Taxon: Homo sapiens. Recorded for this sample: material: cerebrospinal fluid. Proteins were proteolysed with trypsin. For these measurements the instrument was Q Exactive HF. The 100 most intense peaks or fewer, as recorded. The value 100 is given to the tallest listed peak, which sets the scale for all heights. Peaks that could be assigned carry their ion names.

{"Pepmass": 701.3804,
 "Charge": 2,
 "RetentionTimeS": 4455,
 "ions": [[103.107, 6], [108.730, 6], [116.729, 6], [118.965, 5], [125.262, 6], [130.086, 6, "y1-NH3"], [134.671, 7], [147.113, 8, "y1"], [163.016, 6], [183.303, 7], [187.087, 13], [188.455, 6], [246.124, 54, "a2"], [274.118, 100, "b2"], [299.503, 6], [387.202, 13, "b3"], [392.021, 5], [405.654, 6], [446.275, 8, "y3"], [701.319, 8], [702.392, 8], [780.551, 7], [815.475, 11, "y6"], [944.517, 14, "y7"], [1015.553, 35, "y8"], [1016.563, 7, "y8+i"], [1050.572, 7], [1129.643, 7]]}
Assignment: SWLAELQQWLK (very strong, 99%)
Elemental formula: C67H100N16O17
Precursor error: +0.7 ppm
Matched intensity: 68%
Backbone bonds with an ion: 6 of 10
From protein: Monocyte differentiation antigen CD14 (CD14, P08571)
Precursor neutral mass: 1400.746 Da